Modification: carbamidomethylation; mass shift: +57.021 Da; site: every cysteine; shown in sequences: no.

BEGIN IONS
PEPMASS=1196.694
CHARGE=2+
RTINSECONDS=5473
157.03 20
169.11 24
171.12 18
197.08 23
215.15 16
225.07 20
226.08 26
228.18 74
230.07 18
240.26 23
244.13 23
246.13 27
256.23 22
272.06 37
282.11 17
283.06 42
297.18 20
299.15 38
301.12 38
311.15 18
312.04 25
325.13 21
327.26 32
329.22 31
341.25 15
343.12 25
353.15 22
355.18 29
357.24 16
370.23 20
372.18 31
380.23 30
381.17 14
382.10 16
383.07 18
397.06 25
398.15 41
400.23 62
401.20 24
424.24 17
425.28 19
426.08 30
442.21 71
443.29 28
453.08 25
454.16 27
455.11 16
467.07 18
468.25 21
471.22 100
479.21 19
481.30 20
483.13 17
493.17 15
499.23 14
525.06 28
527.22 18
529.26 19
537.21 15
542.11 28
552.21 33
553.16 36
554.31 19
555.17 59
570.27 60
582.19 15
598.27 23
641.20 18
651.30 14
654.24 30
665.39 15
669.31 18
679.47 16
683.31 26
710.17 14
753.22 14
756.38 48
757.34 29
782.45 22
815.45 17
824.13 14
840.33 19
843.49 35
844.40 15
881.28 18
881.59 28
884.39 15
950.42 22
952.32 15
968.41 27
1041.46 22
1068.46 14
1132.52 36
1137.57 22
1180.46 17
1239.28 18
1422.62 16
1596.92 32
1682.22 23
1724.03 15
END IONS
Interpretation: AVGDGVAVKPTDKIVVSPAAGTIVK
Assignment confidence: 90%
Calculated mass: 2391.3737 Da
Cleavages seen: 10 of 24
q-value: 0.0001
Organism: Escherichia coli
Residues whose order the peaks leave open: A1-V2, K9-V16, P18-I23, V24-K25
Peak assignments: 246.13 -> y2, 756.38 -> y8, 843.49 -> y9, 1724.03 -> y17, 171.12 -> b2, 228.18 -> b3, 343.12 -> b4, 400.23 -> b5, 499.23 -> b6, 570.27 -> b7, 669.31 -> b8, 341.25 -> y3-H2O, 325.13 -> b4-H2O, 382.10 -> b5-H2O, 481.30 -> b6-H2O, 552.21 -> b7-H2O, 651.30 -> b8-H2O, 372.18 -> a5, 471.22 -> a6, 401.20 -> b5 13C, 757.34 -> y8 13C, 844.40 -> y9 13C

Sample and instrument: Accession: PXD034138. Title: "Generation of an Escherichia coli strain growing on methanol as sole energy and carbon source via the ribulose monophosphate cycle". The sample is from Escherichia coli. Sample conditions: material: cells. Protease for the digest: trypsin. Acquisition instrument: Orbitrap Fusion Lumos. Low-resolution MS/MS; allow 0.5 m/z on fragment masses.